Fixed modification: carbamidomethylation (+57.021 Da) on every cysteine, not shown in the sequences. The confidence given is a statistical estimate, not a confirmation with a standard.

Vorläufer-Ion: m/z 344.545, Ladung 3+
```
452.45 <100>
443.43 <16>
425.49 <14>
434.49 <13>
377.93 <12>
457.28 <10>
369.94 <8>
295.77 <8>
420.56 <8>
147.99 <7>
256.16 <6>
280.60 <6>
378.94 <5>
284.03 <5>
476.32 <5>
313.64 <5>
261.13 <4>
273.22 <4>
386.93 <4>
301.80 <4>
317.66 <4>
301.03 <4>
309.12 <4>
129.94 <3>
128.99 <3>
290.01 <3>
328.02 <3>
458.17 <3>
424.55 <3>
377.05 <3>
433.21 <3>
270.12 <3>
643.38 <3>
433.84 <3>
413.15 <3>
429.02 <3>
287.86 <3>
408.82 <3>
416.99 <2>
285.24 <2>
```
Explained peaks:
y1: 147.99
y2: 261.13
y4: 476.32
y7++: 408.82
y8++: 452.45
b6: 643.38
Top candidate: KSRAISKLE
Probability correct: 99%
Alternatives: -
Chemical formula: C44H82N14O14; Theoretical neutral mass: 1030.6135 Da; Intensity explained: 40%; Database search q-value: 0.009; Organism: Schizosaccharomyces pombe

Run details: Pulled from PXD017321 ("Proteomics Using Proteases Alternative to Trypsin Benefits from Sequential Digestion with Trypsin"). The sample was obtained from Schizosaccharomyces pombe OY26. Recorded for this sample: strain: oy26; material: whole cell lysate; extract: in-gel digest with GluC. Digestion of the proteins employed Glu-C. The mass spectrometer used was LTQ Orbitrap Elite, with CID as the fragmentation method. Fragment m/z values are accurate only to about 0.5.